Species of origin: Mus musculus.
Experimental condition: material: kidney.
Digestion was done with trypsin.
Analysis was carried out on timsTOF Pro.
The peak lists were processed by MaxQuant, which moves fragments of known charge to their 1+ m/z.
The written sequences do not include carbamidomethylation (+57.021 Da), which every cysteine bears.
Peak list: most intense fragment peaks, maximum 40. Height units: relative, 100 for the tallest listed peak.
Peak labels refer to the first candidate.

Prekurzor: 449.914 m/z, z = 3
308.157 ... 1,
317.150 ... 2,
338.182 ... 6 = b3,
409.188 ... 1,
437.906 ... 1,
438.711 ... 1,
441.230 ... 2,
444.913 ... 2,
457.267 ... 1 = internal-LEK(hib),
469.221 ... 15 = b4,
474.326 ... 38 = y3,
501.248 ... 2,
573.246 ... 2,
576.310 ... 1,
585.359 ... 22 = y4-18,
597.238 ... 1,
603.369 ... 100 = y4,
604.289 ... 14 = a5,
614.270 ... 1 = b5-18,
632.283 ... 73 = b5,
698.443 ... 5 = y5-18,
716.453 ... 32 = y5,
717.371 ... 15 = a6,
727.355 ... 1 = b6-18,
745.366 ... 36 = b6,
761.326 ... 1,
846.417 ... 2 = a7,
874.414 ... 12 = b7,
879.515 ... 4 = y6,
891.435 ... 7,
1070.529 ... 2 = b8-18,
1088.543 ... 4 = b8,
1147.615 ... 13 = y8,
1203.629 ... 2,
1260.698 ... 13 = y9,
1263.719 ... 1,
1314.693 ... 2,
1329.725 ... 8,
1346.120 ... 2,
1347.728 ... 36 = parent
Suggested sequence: SLHMYLEK(hib)LK
Posterior probability: 0.90
Elemental formula: C62H102N14O17S
Monoisotopic mass: 1346.7268 Da
Explained intensity: 92%
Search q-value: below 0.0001
Protein: Enoyl-CoA delta isomerase 1, mitochondrial (Eci1, P42125)
Location: 276-285
Organism: Mus musculus
Precursor neutral mass: 1346.720 Da
Order not fixed by the main ion series: L9-K10